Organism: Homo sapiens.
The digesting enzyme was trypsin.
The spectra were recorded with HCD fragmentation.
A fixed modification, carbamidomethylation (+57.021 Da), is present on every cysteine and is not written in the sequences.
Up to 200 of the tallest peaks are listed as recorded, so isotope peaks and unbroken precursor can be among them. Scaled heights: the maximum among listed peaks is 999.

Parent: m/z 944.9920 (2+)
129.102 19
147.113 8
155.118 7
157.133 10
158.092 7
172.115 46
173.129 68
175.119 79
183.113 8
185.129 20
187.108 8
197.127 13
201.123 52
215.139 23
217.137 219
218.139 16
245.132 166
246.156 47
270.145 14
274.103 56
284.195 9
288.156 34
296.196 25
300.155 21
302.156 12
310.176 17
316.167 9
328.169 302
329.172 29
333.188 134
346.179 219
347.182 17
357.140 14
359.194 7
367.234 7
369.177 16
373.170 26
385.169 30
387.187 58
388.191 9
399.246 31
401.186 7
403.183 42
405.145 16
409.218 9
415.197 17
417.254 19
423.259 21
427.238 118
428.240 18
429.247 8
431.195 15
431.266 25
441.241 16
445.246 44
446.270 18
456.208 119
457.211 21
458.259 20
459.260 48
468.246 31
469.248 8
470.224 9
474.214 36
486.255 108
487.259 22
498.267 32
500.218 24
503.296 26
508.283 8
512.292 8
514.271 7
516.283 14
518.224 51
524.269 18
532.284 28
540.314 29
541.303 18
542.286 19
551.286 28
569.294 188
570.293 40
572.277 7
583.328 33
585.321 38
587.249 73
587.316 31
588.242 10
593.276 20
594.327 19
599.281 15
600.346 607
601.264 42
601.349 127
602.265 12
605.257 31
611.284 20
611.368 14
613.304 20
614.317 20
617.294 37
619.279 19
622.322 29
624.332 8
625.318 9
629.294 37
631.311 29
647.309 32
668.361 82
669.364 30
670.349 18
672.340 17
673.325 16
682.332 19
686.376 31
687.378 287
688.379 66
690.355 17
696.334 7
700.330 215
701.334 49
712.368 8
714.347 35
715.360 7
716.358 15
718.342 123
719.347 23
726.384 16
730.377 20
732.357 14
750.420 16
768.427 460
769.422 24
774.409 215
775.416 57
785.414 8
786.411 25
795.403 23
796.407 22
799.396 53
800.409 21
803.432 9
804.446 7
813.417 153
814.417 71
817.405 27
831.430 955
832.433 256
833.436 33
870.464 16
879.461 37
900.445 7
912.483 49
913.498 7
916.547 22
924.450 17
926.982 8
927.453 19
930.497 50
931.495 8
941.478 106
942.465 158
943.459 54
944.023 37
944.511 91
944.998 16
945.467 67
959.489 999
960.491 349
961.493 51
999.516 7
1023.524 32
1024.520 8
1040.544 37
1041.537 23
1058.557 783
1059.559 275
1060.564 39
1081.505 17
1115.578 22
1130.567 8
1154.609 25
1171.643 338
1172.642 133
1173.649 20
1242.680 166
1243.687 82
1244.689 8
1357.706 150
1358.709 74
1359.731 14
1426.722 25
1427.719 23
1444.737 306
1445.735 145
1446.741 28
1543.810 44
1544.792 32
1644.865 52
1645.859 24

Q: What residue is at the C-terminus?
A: Arginine (R)

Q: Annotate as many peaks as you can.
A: y1 (175.12) | y2 (246.16) | y3 (333.19) | y4 (446.27) | y5 (503.30) | y6 (600.35) | y7 (687.38) | y8 (774.41) | y10 (959.49) | y12 (1171.64) | y13 (1242.68) | y14 (1357.71) | y15 (1444.74) | y16 (1543.81) | y17 (1644.87) | b2 (245.13) | b3 (346.18) | b4 (445.25) | b5 (532.28) | b6 (647.31) | b7 (718.34) | b8 (831.43) | b9 (930.50) | b10 (1058.56) | b11 (1115.58) | y1-NH3 (158.09) | y7-NH3 (670.35) | y10-H2O (941.48) | y10-NH3 (942.47) | y12-NH3 (1154.61) | y15-H2O (1426.72) | y18-H2O 2+ (870.46) | b3-H2O (328.17) | b4-H2O (427.24) | b5-H2O (514.27) | b6-H2O (629.29) | b7-H2O (700.33) | b8-H2O (813.42) | b9-H2O (912.48) | b10-H2O (1040.54) | a2 (217.14) | a4 (417.25) | a8 (803.43) | prec 2+ (945.00) | int. AL-CO (157.13) | int. TV-CO (173.13) | int. TV-H2O (183.11) | int. AL (185.13) | int. VS (187.11) | int. IT-H2O (197.13) | int. TV (201.12) | int. IT (215.14) | int. TVS-H2O (270.15) | int. SDA (274.10) | int. ALV (284.20) | int. TVS (288.16) | int. DAL (300.16) | int. VSDA (373.17) | int. SDAL (387.19) | int. TVSD (403.18) | a2 13C (218.14) | b3-H2O 13C (329.17) | b3 13C (347.18) | int. SDAL 13C (388.19) | b4-H2O 13C (428.24) | b4-H2O 13C2 (429.25) | y6 13C (601.35) | y7 13C (688.38) | b7-H2O 13C (701.33) | b7 13C (719.35) | y8 13C (775.42) | b8-H2O 13C (814.42) | b8 13C (832.43) | b8 13C2 (833.44) | b9 13C (931.50) | y10 13C (960.49) | y10 13C2 (961.49) | b10 13C (1059.56) | b10 13C2 (1060.56) | y12 13C (1172.64) | y12 13C2 (1173.65) | y13 13C (1243.69) | y13 13C2 (1244.69) | y14 13C (1358.71) | y15-H2O 13C (1427.72) | y15 13C (1445.74) | y15 13C2 (1446.74) | y17 13C (1645.86)

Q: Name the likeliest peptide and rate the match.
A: MITVSDALVQGSSPGLSAR 99%

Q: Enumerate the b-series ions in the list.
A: b2, b3, b4, b5, b6, b7, b8, b9, b10 and b11.

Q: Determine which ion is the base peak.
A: You are looking at y10 at m/z 959.489, which corresponds to the last 10 residues (QGSSPGLSAR), charge 1+.